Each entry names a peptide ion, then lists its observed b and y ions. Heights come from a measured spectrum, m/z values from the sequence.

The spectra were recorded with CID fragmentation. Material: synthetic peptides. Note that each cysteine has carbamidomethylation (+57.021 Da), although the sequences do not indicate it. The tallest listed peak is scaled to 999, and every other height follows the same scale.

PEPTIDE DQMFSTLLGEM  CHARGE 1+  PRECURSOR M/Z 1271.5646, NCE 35
375.133 6 b3
449.206 14 y4
522.202 22 b4
562.291 54 y5
609.234 11 b5
663.338 44 y6
710.281 38 b6
750.370 68 y7
823.365 278 b7
897.439 57 y8
936.450 772 b8
993.471 285 b9
1028.479 55 y9
1122.514 999 b10
1156.538 16 y10

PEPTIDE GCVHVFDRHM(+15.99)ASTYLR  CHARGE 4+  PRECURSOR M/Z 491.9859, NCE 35
175.119 40 y1
218.059 193 b2
226.137 58 y3 2+
276.661 29 y4 2+
277.131 28 b5 2+
288.203 110 y2
317.128 70 b3
320.177 11 y5 2+
324.489 3 b8 3+
332.164 3 y8 3+
350.665 11 b6 2+
370.175 32 b9 3+
384.198 214 y9 3+
419.187 429 b10 3+
422.540 18 y10 3+
429.213 91 y7 2+
442.866 999 b11 3+
451.266 435 y3
454.187 183 b4
471.877 819 b12 3+
497.742 1 y8 2+
504.586 98 y12 3+
505.559 48 b13 3+
550.272 745 y13 3+
552.314 345 y4
553.255 227 b5
554.759 177 b9 2+
628.277 147 b10 2+
633.306 96 y10 2+
639.346 302 y5
663.795 122 b11 2+
700.324 13 b6
706.841 214 y11 2+
707.311 214 b12 2+
710.383 77 y6
756.375 226 y12 2+
757.835 137 b13 2+
815.350 67 b7
824.904 12 y13 2+
839.367 6 b14 2+
857.419 8 y7
874.438 4 y14 2+
895.909 2 b15 2+

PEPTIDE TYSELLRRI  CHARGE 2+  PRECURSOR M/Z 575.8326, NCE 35
265.118 204 b2
279.198 164 y4 2+
288.203 98 y2
335.740 296 y5 2+
352.150 34 b3
400.261 31 y6 2+
432.235 7 b7 2+
443.777 128 y7 2+
444.304 128 y3
481.193 48 b4
510.285 999 b8 2+
525.309 52 y8 2+
557.388 80 y4
594.277 19 b5
670.472 39 y5
707.361 10 b6
799.515 7 y6
863.462 211 b7
886.547 30 y7
1019.563 23 b8
1049.610 2 y8

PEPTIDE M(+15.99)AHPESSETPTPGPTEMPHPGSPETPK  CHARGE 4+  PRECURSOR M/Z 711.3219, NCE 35
219.080 1 b2
227.099 4 b4 2+
244.166 13 y2
286.158 4 y5 2+
329.674 6 y6 2+
335.137 3 b6 2+
345.213 22 y3
349.514 3 y10 3+
356.139 27 b3
358.185 10 y7 2+
393.194 4 y11 3+
406.711 21 y8 2+
436.208 11 y12 3+
443.174 36 b8 2+
453.191 19 b4
474.256 11 y4
475.241 31 y9 2+
493.698 135 b9 2+
502.242 52 y14 3+
521.249 11 y15 3+
523.767 22 y10 2+
542.224 28 b10 2+
553.600 999 y16 3+
571.309 54 y5
582.234 32 b5
587.282 21 y17 3+
589.287 95 y11 2+
592.748 431 b11 2+
619.633 719 y18 3+
641.274 34 b12 2+
653.316 107 y19 3+
653.808 107 y12 2+
658.341 60 y6
669.266 27 b6
669.785 94 b13 2+
677.624 27 b19 3+
696.330 454 y20 3+
715.362 4 y7
725.341 6 y21 3+
752.859 161 y14 2+
754.351 35 y22 3+
756.298 17 b7
757.993 19 b22 3+
781.369 295 y15 2+
790.344 9 b23 3+
797.365 4 y23 3+
812.415 34 y8
829.896 847 y16 2+
833.357 19 b16 2+
833.358 19 b24 3+
875.403 8 y25 3+
880.420 110 y17 2+
885.341 216 b8
898.877 19 b17 2+
899.082 19 y26 3+
899.392 10 b26 3+
928.946 270 y18 2+
947.403 9 b18 2+
949.474 13 y9
979.470 32 y19 2+
986.388 577 b9
1043.991 2 y20 2+
1046.526 14 y10
1064.459 4 b20 2+
1083.441 6 b10
1087.507 3 y21 2+
1092.970 7 b21 2+
1177.567 10 y11
1184.489 141 b11
1195.544 3 y23 2+
1244.071 7 y24 2+
1281.542 1 b12
1338.563 8 b13